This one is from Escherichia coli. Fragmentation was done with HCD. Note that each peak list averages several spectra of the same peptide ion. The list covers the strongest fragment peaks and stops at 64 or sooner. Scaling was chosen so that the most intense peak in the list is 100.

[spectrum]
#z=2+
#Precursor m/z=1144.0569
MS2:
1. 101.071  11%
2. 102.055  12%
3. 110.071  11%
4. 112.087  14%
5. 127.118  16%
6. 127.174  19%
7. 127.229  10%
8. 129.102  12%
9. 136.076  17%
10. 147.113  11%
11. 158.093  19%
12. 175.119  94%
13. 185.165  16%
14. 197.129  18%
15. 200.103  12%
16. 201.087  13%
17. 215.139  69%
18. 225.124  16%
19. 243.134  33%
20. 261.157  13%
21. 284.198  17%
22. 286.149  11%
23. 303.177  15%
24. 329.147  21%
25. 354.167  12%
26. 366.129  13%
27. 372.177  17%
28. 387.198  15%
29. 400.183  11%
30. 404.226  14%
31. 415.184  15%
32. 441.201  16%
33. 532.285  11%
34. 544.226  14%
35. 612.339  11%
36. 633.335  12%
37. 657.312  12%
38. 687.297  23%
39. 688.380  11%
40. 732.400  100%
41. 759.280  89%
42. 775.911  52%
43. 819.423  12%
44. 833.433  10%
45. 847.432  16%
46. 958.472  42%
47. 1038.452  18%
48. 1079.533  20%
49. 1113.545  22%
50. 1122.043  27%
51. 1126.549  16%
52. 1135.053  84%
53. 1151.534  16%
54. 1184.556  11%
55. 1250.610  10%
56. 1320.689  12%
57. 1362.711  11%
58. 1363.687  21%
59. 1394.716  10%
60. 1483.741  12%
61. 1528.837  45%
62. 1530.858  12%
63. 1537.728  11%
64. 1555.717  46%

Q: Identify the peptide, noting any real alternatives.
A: EIESYDAVLVLGEDVTQTGAR with a sodium ion in place of a proton (+21.982 Da) (unlocalised) - 0.99

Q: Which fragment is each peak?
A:
- 175.119: y1
- 303.177: y3
- 404.226: y4
- 532.285: y5
- 633.335: y6
- 732.400: y7
- 847.432: y8
- 1528.837: y15
- 833.433: y16^2+
- 958.472: y18^2+
- 1079.533: y20^2+
- 243.134: b2
- 372.177: b3
- 759.280: b6
- 1555.717: b14
- 158.093: y1-NH3
- 286.149: y3-NH3
- 387.198: y4-NH3
- 225.124: b2-H2O
- 354.167: b3-H2O
- 441.201: b4-H2O
- 102.055: a1
- 215.139: a2
- 1135.053: prec-H2O^2+
- 284.198: internal AVL
- 415.184: internal LGED
- 101.071: imm. Q
- 112.087: imm. R-NH3
- 136.076: imm. Y